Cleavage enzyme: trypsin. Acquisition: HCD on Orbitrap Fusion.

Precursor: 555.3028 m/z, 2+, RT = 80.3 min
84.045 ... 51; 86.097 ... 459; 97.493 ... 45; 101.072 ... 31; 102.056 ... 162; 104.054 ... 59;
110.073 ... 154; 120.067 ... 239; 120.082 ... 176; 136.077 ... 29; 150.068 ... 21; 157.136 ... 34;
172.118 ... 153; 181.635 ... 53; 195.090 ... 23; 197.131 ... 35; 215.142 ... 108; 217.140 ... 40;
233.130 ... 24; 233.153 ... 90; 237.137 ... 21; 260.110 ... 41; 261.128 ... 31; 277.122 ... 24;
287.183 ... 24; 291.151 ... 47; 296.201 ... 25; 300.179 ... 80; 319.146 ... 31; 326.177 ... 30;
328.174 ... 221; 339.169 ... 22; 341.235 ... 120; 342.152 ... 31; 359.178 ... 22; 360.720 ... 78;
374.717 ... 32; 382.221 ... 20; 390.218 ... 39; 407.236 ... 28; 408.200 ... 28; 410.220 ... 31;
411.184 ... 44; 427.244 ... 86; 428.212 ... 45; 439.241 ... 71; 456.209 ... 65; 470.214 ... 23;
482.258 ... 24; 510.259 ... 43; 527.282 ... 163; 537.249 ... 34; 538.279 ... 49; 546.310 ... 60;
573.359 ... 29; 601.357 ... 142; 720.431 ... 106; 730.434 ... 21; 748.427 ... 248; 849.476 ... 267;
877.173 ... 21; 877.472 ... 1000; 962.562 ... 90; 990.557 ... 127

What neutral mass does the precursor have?
1108.591 Da, the result of (m/z minus 1.00728) times 2.

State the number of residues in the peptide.
It contains 9 residues.

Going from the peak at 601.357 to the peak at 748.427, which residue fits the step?
Delta = 147.070; match: phenylalanine (F) (residue mass 147.068).

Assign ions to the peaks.
b7 877.472, imm L/I 86.097, a7 849.476, b6 748.427, y1 120.067, imm F 120.082, y1-H2O 102.056, b5 601.357, b8 990.557, b3 341.235, y2-H2O 215.142, a6 720.431, a8 962.562, y2 233.153, b7(2+) 439.241, prec-H2O(2+) 546.310, imm E-H2O 84.045, a2 157.136, b6(2+) 374.717, PY internal 261.128, imm Y 136.077, a5 573.359, PYF internal 408.200, FE internal 277.122

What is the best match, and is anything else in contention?
ALRPYFELT
Est. probability: 98%

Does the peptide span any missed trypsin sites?
None.

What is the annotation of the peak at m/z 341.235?
The peak at m/z 341.235 belongs to b3, i.e. the first 3 residues (ALR), charge 1+.

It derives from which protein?
26S proteasome non-ATPase regulatory subunit 3 homolog A (RPN3A, Q9LNU4), residues 309 to 317; number of other genes with the same peptide: 3.